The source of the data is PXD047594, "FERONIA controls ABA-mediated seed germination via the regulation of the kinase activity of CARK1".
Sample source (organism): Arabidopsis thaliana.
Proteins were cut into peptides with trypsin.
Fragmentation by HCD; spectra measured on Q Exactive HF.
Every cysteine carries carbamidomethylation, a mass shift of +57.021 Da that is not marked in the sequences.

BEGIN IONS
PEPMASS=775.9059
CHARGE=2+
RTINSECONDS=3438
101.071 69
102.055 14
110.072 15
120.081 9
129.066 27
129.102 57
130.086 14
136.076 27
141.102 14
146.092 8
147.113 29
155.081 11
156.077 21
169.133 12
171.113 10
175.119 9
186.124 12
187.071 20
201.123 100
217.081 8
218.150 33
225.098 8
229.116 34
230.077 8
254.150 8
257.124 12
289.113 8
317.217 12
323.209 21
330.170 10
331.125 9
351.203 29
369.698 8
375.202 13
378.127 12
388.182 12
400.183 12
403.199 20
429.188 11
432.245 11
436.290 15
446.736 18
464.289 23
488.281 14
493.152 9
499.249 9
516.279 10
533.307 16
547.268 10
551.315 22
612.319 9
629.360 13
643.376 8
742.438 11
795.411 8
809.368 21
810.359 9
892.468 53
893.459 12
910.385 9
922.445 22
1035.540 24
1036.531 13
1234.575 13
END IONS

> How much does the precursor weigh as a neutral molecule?
1549.797 Da, i.e. (m/z − 1.00728) × 2.

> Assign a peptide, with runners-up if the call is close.
#1 KSSNVLLFDDDVAK	confident, 99%

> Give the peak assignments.
147.113 y1, 218.150 y2, 317.217 y3, 432.245 y4, 547.268 y5, 809.368 y7, 922.445 y8, 1035.540 y9, 516.279 b5, 629.360 b6, 742.438 b7, 1234.575 b11, 129.102 y1-H2O, 130.086 y1-NH3, 201.123 y2-NH3, 400.183 b4-NH3, 499.249 b5-NH3, 488.281 a5, 289.113 internal-SSN, 378.127 internal-FDD, 388.182 internal-SSNV, 493.152 internal-FDDD, 120.081 F immonium

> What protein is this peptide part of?
Receptor-like cytoplasmic kinase 1 (CARK1, Q9LUT0), residues 201 to 214; it is shared, with other genes numbering 1.

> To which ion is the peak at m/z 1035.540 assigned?
The annotation at m/z 1035.540 is y9, which stands for the last 9 residues (LLFDDDVAK), charge 1+.

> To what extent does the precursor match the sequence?
A theoretical m/z of 775.9067 puts the error at -1.0 ppm.

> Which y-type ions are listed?
y1, y2, y3, y4, y5, y7, y8 and y9.